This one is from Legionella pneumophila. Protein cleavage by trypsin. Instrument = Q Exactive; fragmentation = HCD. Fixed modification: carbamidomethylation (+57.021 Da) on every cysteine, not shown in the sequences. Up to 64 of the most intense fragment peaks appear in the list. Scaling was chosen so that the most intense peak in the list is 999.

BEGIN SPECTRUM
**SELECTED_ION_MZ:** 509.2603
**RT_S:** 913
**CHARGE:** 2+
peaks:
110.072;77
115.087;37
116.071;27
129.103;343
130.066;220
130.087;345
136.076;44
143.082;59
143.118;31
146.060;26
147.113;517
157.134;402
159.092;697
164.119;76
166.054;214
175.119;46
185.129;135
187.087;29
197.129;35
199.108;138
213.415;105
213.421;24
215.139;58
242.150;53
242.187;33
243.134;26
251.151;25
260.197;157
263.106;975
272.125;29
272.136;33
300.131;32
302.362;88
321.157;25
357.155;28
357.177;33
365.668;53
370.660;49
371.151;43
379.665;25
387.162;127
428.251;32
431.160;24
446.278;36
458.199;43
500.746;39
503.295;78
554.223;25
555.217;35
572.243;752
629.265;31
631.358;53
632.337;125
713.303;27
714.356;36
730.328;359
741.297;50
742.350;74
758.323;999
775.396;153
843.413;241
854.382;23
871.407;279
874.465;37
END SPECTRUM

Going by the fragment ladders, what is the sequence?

The precursor ion at m/z 509.2603 carries charge 2+, so its neutral mass is 1016.506 Da.

y series, reading in from the C-terminus, initial value water plus a proton (19.018):
y1 147.113: +128.095 = K
y2 260.197: +113.084 = L/I
y3 446.278: +186.081 = W
y5 631.358: +185.080 = a mass that would fit A + N, or G + Q
From the last y ion to the whole peptide (MH+): 386.16 = residues not identified by this step

b ladder from the N-terminus, baseline proton = 1.007:
b2 272.136: +271.129 = a mass that would fit D + R
b3 387.162: +115.026 = D
b4 458.199: +71.037 = A
b5 572.243: +114.044 = N
b6 758.323: +186.080 = W
b7 871.407: +113.084 = L/I
How far from the last b ion to MH+ minus water? 128.10 = K

From these steps alone: <271.129>DANWLK. Each L may be isoleucine.

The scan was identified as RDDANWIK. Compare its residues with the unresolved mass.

271.129 Da is RD, whose residues add up to 271.128.
Peptide mass: 1016.504 Da (calculated).

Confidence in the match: high, 99%
Assigned peaks: y1 at 147.11 | y2 at 260.20 | y3 at 446.28 | y5 at 631.36 | b2 at 272.14 | b3 at 387.16 | b4 at 458.20 | b5 at 572.24 | b6 at 758.32 | b6²⁺ at 379.67 | b7 at 871.41 | y1-H2O at 129.10 | y1-NH3 at 130.09 | y2-H2O at 242.19 | b5-NH3 at 555.22 | b6-NH3 at 741.30 | b6-H2O²⁺ at 370.66 | b6-NH3²⁺ at 371.15 | b7-NH3 at 854.38 | a6 at 730.33 | a7 at 843.41 | prec-NH3²⁺ at 500.75 | immonium W at 159.09